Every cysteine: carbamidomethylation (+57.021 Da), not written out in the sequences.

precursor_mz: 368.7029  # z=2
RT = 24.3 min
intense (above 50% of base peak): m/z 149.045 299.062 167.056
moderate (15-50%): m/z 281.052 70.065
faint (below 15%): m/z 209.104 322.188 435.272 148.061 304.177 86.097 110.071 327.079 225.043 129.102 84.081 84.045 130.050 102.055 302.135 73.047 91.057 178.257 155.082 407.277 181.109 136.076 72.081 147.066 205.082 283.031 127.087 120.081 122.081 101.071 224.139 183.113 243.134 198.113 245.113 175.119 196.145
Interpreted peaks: {"70.065": "Imm-P", "209.104": "b2", "322.188": "b3", "435.272": "b4", "148.061": "y1", "304.177": "b3-H2O", "86.097": "Imm-L/I", "110.071": "Imm-H", "84.045": "Imm-E-H2O", "130.050": "y1-H2O", "102.055": "Imm-E", "302.135": "y3", "407.277": "a4", "181.109": "a2", "205.082": "y2"}
Proposed peptide: HALLPGE
Match probability: 99%
PTMs: none
Molecular formula: C33H53N9O10
Monoisotopic mass: 735.3915 Da
Error: -0.4 ppm
Matched intensity: 27%
Backbone bonds with an ion: 5 of 6
Cleavage: one end was not made by the enzyme
Residues whose order the peaks leave open: H1-A2

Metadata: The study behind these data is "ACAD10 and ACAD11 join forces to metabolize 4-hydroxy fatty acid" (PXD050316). organism=Homo sapiens. Sample details: material: cell lysate affinity pull-down; extract: anti-HA pull-down. Proteolysis was carried out with Glu-C. Run on Orbitrap Fusion Lumos, fragmented with HCD.